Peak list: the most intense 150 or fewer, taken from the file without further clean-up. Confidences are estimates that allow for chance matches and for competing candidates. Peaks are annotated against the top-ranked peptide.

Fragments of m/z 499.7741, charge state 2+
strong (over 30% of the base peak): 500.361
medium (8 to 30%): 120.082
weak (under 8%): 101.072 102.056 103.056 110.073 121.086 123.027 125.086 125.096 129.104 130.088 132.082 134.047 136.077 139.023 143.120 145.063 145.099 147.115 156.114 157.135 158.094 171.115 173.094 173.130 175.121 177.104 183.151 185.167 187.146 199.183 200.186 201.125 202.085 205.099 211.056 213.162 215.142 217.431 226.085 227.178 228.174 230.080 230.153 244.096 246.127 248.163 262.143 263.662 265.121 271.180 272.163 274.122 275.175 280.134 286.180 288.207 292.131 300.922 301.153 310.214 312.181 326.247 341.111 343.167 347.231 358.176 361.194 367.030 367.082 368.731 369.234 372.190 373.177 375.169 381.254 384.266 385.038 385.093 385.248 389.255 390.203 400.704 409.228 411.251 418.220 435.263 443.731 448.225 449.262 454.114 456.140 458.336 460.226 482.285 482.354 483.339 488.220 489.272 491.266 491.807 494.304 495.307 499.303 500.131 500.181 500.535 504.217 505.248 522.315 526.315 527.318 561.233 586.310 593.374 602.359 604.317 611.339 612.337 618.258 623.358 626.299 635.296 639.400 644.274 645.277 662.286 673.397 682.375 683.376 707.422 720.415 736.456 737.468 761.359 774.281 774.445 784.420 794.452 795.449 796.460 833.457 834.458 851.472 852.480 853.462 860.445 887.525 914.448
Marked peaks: 147.115 (y1 +K); 248.163 (y2 +T); 347.231 (y3 +V); 494.304 (y4 +F); 593.374 (y5 +V); 707.422 (y6 +N); 794.452 (y7 +S); 851.472 (y8 +G); 205.099 (b2 +FG); 292.131 (b3 +S); 505.248 (b5 +NV); 129.104 (y1-18); 130.088 (y1-17); 230.153 (y2-18); 833.457 (y8-18); 274.122 (b3-18); 488.220 (b5-17); 635.296 (b6-17); 177.104 (a2); 491.266 (precursor-17^2); 301.153 (internal SNV); 358.176 (internal GSNV); 361.194 (internal NVF); 448.225 (internal SNVF); 120.082 (imm. F); 121.086 (imm. F 13C); 495.307 (y4 13C); 795.449 (y7 13C); 834.458 (y8-18 13C); 852.480 (y8 13C)
Best candidate: FGSNVFVTK - confident, 99%
Chemical formula: C47H71N11O13
Calculated mass: 997.5233 Da
Bonds covered: 8 of 8
Measured neutral mass: 997.534 Da

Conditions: Sample details: material: bacterial cells; medium: meat simulation medium; time: exponential growth phase. The protein sample was treated with trypsin for digestion. Fragmentation: HCD; instrument: Q Exactive HF-X.